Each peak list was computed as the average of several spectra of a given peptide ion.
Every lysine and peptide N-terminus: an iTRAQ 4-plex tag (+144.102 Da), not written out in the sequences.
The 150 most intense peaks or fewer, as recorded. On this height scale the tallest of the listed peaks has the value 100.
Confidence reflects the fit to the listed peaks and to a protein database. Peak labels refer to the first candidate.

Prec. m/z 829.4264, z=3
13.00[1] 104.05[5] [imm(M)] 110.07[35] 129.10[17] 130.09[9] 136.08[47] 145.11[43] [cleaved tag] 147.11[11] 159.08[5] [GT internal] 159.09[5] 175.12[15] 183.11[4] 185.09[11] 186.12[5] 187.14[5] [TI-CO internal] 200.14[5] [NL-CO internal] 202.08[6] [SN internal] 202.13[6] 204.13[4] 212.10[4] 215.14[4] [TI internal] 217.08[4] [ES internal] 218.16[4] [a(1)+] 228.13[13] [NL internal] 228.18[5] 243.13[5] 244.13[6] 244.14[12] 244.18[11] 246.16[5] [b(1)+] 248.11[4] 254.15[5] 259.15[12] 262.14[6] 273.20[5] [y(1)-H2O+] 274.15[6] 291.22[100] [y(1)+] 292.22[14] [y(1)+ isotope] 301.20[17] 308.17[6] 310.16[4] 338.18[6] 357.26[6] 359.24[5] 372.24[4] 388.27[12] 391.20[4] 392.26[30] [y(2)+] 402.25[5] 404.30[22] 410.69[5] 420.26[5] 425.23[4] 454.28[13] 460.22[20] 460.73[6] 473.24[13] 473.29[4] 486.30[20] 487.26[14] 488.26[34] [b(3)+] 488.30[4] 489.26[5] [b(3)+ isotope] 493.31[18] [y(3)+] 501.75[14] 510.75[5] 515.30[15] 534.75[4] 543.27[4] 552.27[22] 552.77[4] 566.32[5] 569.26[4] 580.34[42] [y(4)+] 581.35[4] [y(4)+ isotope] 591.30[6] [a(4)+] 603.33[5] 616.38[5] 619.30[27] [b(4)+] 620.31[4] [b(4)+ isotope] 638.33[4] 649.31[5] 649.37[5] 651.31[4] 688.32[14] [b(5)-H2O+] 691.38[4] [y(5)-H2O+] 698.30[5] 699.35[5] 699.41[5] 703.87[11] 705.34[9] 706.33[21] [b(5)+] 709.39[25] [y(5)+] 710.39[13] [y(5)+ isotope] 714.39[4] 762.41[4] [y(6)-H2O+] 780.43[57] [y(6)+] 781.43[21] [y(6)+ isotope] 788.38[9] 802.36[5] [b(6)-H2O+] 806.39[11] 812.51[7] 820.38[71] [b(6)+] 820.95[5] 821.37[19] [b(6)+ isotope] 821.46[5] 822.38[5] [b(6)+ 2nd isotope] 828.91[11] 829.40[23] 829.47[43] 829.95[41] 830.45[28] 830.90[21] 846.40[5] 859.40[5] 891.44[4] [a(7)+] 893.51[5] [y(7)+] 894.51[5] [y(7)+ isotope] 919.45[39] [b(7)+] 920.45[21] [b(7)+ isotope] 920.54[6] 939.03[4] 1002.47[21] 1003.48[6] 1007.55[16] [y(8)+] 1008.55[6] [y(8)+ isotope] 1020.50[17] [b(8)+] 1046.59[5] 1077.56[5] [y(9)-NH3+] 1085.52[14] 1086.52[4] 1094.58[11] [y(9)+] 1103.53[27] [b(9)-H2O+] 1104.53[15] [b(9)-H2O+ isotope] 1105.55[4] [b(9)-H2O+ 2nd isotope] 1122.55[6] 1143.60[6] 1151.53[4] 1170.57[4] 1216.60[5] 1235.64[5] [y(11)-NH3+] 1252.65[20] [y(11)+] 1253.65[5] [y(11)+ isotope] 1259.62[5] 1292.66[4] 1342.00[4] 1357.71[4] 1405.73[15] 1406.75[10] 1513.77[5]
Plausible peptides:
1. TNQMSNVTTIGTSNLAESTTK - 99%
Mods: only the fixed ones; Explained intensity: 48%; Bond coverage: 17 of 20; Order not fixed by the main ion series: N2-Q3, T9-I10, G11-T12

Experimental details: The sample was obtained from Plasmodium falciparum. How were the ions fragmented? By HCD.